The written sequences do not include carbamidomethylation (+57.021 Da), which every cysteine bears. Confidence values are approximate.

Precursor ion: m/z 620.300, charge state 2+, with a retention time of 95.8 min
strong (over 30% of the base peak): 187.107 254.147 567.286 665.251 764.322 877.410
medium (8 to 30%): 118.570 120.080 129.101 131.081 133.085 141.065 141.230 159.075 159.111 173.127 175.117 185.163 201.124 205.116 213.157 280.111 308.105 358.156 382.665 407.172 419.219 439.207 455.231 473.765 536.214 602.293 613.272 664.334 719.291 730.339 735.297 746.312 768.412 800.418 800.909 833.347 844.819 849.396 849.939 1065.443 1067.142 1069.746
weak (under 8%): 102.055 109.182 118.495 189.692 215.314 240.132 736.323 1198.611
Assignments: y2 205.116, b2 308.105, b3 407.172, b4 536.214, b5 665.251, b6 764.322, b7 877.410, y2-H2O 187.107, b6-H2O 746.312, a2 280.111, int VEE 358.156, E immonium 102.055, F immonium 120.080
Putative peptide: CFVEEVLASVS (99%)
Calculated monoisotopic mass: 1238.5853 Da | Explained intensity: 39% | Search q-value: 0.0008 | Order not shown by the fragments: C1-F2, A8-S9, V10-S11

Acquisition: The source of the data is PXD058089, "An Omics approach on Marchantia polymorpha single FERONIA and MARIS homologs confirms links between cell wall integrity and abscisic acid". Source organism: Marchantia polymorpha. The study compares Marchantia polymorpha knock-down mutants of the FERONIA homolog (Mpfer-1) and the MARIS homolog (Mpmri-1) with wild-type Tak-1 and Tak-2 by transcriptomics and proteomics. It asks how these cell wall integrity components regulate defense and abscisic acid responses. Sample details: run type: fraction series; material: thallus with rhizoids; pooled conditions: Tak-1, Tak-2, Mpfer-1, Mpmri-1; extract: strong cation exchange fractionation; fraction: SCX fraction 6. Proteins were subjected to digestion with trypsin. Which instrument and fragmentation? Q Exactive Plus and HCD.